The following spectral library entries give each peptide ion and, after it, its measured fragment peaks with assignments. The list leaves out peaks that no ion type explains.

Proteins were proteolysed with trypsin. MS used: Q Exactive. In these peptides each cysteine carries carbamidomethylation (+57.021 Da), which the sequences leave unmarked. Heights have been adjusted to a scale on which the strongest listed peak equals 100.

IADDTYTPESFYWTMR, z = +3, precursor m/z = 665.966
* 157.134	7 (a2)
* 159.092	12 (immonium W)
* 175.119	14 (y1)
* 185.129	7 (b2)
* 199.108	18 (int(TP))
* 207.113	8 (int(SF-CO))
* 217.083	4 (int(DT))
* 227.103	20 (int(PE))
* 235.108	4 (int(SF))
* 237.124	5 (int(TY-CO))
* 247.108	3 (int(TY-H2O))
* 265.118	7 (int(TY))
* 289.134	4 (y2-NH3)
* 296.124	9 (int(PES-H2O))
* 306.160	7 (y2)
* 314.099	6 (int(DDT-H2O))
* 314.135	9 (int(PES))
* 332.109	7 (int(DDT))
* 390.181	3 (y3-NH3)
* 398.171	4 (int(SFY))
* 403.147	7 (int(ADDT))
* 407.207	23 (y3)
* 415.184	4 (b4)
* 498.220	5 (b5-H2O)
* 516.231	4 (b5)
* 575.274	3 (y4-H2O)
* 576.264	7 (y4-NH3)
* 593.288	70 (y4)
* 661.283	3 (b6-H2O)
* 679.295	4 (b6)
* 738.346	10 (y5-H2O)
* 756.351	81 (y5)
* 762.333	10 (b7-H2O)
* 780.339	5 (b7)
* 903.419	35 (y6)
* 972.443	4 (y7-H2O)
* 990.451	100 (y7)
* 1075.459	3 (b10-H2O)
* 1101.484	13 (y8-H2O)
* 1119.493	37 (y8)
* 1198.542	14 (y9-H2O)
* 1216.547	75 (y9)
* 1317.594	4 (y10)
Confidence: near certain, 99%